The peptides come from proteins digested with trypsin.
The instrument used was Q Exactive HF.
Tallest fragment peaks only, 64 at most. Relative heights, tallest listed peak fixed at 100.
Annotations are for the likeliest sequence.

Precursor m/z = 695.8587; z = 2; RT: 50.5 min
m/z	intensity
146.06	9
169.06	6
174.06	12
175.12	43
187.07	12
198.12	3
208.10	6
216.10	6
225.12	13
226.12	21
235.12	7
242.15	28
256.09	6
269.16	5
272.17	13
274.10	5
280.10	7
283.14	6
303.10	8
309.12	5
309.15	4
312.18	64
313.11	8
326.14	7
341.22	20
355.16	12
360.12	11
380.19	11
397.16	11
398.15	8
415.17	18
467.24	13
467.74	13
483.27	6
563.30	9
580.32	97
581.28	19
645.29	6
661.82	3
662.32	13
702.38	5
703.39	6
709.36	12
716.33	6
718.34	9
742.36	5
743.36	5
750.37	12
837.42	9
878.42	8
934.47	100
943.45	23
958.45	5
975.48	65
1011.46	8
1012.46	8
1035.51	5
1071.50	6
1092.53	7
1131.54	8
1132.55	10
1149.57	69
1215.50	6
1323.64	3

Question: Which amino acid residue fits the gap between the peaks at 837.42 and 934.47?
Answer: The residue matching the gap of 97.05 is proline (P), residue mass 97.05.

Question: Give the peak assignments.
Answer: 175.12 is y(1)+ | 198.12 is internal PQ-CO | 216.10 is internal GGT | 225.12 is b(2)-NH3+ | 226.12 is internal PQ | 242.15 is b(2)+ | 272.17 is y(2)+ | 355.16 is internal PQE | 467.74 is y(8)++ | 483.27 is y(4)+ | 563.30 is y(5)-NH3+ | 580.32 is y(5)+ | 709.36 is y(6)+ | 837.42 is y(7)+ | 934.47 is y(8)+ | 1035.51 is y(9)+ | 1131.54 is y(11)-H2O+ | 1132.55 is y(11)-NH3+ | 1149.57 is y(11)+

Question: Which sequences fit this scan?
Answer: LQGGTPQEPPNPR
ID confidence: 99%

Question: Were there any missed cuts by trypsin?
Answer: No.

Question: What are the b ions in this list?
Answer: b2.

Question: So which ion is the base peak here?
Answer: m/z: 934.47 | Ion: y(8)+ | Description: the last 8 residues (PQEPPNPR), charge 1+